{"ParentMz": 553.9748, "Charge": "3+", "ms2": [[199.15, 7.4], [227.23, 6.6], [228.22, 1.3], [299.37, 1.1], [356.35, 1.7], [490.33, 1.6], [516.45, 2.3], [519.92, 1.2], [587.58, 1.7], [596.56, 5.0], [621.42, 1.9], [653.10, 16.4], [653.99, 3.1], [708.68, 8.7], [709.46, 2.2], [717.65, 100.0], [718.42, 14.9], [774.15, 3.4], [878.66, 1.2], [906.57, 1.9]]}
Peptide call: no confident match
Observed mass: 1658.903 Da

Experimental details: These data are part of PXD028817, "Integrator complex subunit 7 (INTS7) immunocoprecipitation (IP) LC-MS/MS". Species of origin: Mus musculus. Conditions of this sample: strain: C57BL/6; material: bone marrow mesenchymal stem cells; treatment: anti-INTS7 immunoprecipitation; medium: mouse BM-MSC complete medium; extract: anti-INTS7 immunoprecipitate, in-gel digest. Digestion of the proteins employed trypsin. The instrument was LTQ Orbitrap Velos. Low-resolution MS/MS; allow 0.5 m/z on fragment masses.